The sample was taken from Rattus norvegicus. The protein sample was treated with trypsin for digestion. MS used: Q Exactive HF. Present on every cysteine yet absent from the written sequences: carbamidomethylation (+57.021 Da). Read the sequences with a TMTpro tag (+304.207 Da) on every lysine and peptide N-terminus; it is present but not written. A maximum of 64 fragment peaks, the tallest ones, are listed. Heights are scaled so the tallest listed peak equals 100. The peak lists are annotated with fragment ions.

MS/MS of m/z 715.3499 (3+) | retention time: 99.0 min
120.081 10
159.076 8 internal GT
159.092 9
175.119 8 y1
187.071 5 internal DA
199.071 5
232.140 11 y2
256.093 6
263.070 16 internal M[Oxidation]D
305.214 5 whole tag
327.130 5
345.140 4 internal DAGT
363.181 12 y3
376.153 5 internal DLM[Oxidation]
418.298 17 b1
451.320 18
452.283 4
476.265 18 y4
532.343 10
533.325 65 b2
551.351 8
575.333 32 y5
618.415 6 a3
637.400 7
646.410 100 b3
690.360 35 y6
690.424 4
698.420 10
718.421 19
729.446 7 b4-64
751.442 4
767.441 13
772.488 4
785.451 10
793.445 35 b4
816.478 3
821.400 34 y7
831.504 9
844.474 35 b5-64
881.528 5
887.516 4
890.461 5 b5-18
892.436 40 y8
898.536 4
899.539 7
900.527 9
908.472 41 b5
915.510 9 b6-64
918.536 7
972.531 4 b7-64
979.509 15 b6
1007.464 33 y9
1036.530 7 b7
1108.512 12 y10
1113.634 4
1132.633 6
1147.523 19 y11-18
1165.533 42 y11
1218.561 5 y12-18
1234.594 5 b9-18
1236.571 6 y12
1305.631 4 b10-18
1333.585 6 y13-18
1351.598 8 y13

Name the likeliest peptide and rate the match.
LDLM[Oxidation]DAGTDAMDVLMGR (confidence 99%)

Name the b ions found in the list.
b1, b2, b3, b4, b5, b6 and b7.

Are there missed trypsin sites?
No.